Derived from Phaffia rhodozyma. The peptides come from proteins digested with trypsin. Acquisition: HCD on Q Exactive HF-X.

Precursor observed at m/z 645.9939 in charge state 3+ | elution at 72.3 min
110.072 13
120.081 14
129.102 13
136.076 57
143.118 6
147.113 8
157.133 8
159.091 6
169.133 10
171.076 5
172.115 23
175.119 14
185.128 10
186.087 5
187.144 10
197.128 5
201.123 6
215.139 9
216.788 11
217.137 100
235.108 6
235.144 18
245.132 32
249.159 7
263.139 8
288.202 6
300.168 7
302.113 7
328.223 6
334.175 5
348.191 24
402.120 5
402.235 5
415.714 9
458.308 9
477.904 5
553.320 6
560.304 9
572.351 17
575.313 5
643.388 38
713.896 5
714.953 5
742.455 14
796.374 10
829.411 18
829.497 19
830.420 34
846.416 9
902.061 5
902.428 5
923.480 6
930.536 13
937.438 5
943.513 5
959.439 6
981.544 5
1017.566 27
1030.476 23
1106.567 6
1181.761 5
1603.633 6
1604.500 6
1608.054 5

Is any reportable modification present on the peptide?
Yes, record a diglycine remnant of ubiquitin on K7.

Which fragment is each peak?
175.119	y1 +R
288.202	y2 +L
458.308	y4 +GL
572.351	y5 +N
643.388	y6 +A
742.455	y7 +V
930.536	y9 +TS
1017.566	y10 +S
846.416	y15 2+
245.132	b2 +MI
217.137	a2

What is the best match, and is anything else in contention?
MIMDEGK[+114.0429]STSVANGLLR [0.99]

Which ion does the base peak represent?
m/z 217.137, ion a2, the first 2 residues (MI), charge 1+, minus CO.